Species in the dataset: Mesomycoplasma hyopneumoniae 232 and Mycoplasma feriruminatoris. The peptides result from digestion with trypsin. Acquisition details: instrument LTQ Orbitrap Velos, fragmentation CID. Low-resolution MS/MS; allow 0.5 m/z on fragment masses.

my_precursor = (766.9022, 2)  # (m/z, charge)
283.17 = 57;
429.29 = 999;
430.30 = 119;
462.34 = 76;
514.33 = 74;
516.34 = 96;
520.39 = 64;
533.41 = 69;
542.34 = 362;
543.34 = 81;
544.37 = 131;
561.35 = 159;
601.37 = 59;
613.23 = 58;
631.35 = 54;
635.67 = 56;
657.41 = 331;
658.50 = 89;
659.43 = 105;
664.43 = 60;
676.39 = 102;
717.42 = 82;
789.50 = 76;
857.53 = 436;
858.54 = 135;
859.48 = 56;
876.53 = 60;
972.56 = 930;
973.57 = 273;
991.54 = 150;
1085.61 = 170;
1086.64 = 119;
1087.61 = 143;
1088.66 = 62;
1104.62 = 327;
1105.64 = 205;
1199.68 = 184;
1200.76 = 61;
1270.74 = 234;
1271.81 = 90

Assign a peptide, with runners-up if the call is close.
1. VYANLDLSDIPGGAK	99%

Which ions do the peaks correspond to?
  429.29 y5
  542.34 y6 +I
  657.41 y7 +D
  857.53 y9 +LS
  972.56 y10 +D
  1085.61 y11 +L
  1199.68 y12 +N
  1270.74 y13 +A
  717.42 y14^2 +Y
  561.35 b5
  676.39 b6 +D
  789.50 b7 +L
  876.53 b8 +S
  991.54 b9 +D
  1104.62 b10 +I
  544.37 b5-NH3
  659.43 b6-NH3
  1087.61 b10-NH3
  533.41 a5
  658.50 y7 isotope
  858.54 y9 isotope
  973.57 y10 isotope
  1088.66 b10-NH3 isotope
  1105.64 b10 isotope
  1200.76 y12 isotope
  1271.81 y13 isotope